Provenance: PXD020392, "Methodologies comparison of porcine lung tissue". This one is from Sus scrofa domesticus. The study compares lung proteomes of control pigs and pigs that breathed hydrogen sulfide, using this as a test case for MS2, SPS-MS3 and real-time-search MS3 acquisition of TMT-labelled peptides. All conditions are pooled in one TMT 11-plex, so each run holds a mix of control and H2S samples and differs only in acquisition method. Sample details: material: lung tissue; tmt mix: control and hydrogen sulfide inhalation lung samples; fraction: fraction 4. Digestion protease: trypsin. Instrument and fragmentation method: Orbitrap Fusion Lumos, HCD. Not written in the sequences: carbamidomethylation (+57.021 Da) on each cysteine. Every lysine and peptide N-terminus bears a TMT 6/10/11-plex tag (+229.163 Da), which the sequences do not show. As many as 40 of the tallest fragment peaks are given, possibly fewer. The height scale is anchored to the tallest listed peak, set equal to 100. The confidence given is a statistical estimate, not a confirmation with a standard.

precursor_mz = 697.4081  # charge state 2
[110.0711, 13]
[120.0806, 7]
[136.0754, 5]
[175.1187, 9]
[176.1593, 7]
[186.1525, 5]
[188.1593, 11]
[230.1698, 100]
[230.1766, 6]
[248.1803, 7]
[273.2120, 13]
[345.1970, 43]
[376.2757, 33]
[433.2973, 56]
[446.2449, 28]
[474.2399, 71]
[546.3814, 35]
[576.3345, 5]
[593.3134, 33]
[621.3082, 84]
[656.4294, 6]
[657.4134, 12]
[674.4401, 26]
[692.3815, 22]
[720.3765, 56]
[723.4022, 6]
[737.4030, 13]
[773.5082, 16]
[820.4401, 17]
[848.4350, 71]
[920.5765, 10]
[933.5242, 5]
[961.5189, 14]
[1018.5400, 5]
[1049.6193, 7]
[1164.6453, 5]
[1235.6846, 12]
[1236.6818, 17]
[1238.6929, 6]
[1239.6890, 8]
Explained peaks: y1 (376.2757), y2 (433.2973), y3 (546.3814), y4 (674.4401), y5 (773.5082), y6 (920.5765), y7 (1049.6193), b1 (345.1970), b2 (474.2399), b3 (621.3082), b4 (720.3765), b5 (848.4350), b6 (961.5189), b7 (1018.5400), y4-H2O (656.4294), y4-NH3 (657.4134), a2 (446.2449), a3 (593.3134), a4 (692.3815), a5 (820.4401), a6 (933.5242), immonium F (120.0806), cleaved tag (230.1698)
Plausible peptides:
1. DEFVQIGK [confident, 99%]
PTMs: only the fixed ones
Formula: C58[13C]8H106N12[15N]2O18
Theoretical neutral mass: 1392.8019 Da
Precursor error: -0.2 ppm
Observed mass: 1392.802 Da
Order taken from the database: none